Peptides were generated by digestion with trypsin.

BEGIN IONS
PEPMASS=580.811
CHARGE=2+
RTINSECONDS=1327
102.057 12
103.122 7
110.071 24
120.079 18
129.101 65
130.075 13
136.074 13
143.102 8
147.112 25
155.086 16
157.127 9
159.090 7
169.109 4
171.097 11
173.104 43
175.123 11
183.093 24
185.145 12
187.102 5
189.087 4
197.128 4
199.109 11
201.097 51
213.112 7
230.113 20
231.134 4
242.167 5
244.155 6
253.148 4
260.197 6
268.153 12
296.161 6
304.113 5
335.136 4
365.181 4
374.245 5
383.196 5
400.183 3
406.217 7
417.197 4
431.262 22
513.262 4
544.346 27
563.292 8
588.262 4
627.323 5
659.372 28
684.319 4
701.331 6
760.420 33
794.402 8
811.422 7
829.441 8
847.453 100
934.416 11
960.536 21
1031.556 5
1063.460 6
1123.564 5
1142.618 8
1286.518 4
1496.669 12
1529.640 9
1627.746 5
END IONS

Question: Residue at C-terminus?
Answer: Lysine, i.e. K.

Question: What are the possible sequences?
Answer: EAISTDIGNIK [very strong, 99%]

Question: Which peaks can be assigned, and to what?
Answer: a1 at 102.057 | y1-H2O at 129.101 | y1 at 147.112 | y2 at 260.197 | b3-H2O at 296.161 | int STD at 304.113 | b4-H2O at 383.196 | int DIGN at 400.183 | int ISTD at 417.197 | y4 at 431.262 | y5 at 544.346 | y6 at 659.372 | y7 at 760.420 | y8-H2O at 829.441 | y8 at 847.453 | y9 at 960.536

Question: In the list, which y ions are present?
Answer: y1, y2, y4, y5, y6, y7, y8 and y9.

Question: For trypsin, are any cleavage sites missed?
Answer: No site was missed.